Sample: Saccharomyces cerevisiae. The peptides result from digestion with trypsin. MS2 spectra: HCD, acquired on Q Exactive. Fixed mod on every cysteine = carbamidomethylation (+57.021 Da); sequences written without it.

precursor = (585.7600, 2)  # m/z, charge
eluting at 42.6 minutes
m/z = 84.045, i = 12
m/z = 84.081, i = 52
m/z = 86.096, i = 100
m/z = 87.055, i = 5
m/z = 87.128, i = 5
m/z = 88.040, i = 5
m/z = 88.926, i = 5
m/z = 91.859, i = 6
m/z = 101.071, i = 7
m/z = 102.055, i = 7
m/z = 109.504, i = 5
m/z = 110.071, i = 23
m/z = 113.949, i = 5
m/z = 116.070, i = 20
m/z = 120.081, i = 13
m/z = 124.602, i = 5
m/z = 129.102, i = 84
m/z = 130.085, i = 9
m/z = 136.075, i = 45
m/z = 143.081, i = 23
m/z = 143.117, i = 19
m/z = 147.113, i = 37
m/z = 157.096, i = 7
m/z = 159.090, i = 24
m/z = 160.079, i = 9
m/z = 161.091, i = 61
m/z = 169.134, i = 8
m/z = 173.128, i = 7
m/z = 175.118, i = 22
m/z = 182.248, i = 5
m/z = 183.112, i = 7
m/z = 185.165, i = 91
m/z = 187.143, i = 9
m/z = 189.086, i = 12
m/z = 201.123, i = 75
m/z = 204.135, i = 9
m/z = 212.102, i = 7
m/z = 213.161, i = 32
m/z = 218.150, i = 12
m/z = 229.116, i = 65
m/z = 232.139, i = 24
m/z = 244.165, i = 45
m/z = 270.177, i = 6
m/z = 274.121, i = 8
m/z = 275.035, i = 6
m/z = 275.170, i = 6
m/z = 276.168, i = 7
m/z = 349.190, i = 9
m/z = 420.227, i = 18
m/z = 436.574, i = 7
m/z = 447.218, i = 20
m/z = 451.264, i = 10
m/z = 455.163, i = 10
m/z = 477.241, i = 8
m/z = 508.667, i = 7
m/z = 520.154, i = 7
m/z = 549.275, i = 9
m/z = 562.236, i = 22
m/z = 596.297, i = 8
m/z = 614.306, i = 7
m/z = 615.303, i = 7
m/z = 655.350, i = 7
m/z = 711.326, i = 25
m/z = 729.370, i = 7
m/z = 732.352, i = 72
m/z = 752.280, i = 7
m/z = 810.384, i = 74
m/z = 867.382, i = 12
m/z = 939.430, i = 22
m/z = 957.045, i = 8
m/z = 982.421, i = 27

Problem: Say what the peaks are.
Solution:
y1	147.11
y2	218.15
y3	349.19
y4	420.23
y5	549.28
y7	810.38
y9	982.42
b2	189.09
y1-H2O	129.10
y1-NH3	130.09
y2-NH3	201.12
a2	161.09
internal AMA	274.12
immonium E-H2O	84.05
immonium K-NH3	84.08
immonium N	87.06
immonium D	88.04
immonium E	102.06
immonium F	120.08

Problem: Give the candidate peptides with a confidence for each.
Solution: TSDGNFEAMAK
Chance of being right: 99%